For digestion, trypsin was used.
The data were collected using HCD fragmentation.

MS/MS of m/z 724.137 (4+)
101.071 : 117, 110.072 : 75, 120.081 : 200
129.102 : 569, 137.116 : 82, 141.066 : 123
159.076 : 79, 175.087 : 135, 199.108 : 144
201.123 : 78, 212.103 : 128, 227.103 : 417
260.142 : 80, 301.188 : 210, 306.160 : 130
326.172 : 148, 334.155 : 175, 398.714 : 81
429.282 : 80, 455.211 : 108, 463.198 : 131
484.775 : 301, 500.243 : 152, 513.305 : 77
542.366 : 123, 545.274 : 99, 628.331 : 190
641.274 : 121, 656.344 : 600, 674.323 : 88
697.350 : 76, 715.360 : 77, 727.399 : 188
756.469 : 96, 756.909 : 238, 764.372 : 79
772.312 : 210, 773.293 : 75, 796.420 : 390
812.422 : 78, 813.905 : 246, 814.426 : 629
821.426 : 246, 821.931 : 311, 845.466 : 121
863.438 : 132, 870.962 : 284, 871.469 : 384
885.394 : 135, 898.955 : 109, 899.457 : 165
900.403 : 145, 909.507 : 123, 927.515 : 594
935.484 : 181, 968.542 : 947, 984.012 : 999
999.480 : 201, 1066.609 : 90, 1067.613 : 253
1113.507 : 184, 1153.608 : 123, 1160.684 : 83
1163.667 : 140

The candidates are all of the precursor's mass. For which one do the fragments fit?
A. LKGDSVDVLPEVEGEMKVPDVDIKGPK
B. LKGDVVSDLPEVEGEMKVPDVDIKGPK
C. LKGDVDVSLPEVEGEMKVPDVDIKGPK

It is C, LKGDVDVSLPEVEGEMKVPDVDIKGPK. Compare the matched b and y ions: 17 for A, 17 for B and 19 for C.

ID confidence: very strong, 99%
Marked peaks:
* 984.01 = y18²⁺
* 968.54 = y9
* 814.43 = b8
* 656.34 = y18³⁺
* 927.52 = b9
* 129.10 = y1-H2O
* 227.10 = int PE
* 796.42 = b8-H2O
* 871.47 = y16²⁺+i
* 821.93 = y15²⁺+i
* 484.78 = y9²⁺
* 870.96 = y16²⁺
* 1067.61 = y10
* 821.43 = y15²⁺
* 756.91 = y14²⁺
* 301.19 = y3
* 628.33 = b6
* 727.40 = b7
* 935.48 = y17²⁺
* 326.17 = int PEV
* 199.11 = b4-NH3²⁺
* 542.37 = y5
* 909.51 = b9-H2O
* 1153.61 = b11
* 641.27 = int PEVEGE
* 455.21 = int PEVE
* 756.47 = y7
* 398.71 = b8-H2O²⁺
* 260.14 = int MK
* 429.28 = y4
* 812.42 = y15-H2O²⁺
* 201.12 = int SL
* 513.31 = b5